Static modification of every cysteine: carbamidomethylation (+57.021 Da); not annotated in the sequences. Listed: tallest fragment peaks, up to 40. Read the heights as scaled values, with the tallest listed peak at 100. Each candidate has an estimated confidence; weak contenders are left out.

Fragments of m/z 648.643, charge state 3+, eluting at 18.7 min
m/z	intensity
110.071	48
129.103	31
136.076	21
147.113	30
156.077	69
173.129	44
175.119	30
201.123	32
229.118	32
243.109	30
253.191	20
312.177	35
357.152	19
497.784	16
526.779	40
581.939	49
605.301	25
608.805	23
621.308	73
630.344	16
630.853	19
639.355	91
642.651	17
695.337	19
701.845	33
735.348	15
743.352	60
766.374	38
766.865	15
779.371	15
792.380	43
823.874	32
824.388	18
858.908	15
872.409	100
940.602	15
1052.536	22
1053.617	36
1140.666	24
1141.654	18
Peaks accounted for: 110.071 = H immonium | 136.076 = Y immonium | 175.119 = y1 | 201.123 = a2 | 229.118 = b2 | 312.177 = y2 | 621.308 = y5 | 735.348 = y6 | 779.371 = y14++ | 792.380 = y7
Candidate: IDSAATSTYEIGNPPDHR
P(correct): 90%
Modified residues: none
Elemental formula: C82H126N24O31
Monoisotopic mass: 1942.9021 Da
Explained intensity: 26%
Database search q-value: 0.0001
Precursor neutral mass: 1942.907 Da
Stretches of unproven order: I1-D2, S3-A4, A5-I11, P14-D16

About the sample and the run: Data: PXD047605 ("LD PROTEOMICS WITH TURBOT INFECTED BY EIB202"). Material from Scophthalmus maximus was analysed. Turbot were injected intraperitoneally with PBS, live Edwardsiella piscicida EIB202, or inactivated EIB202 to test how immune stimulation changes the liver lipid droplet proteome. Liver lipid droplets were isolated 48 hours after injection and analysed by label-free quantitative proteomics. Enzyme used for proteolysis: trypsin. Instrument: Q Exactive HF; fragmentation: HCD.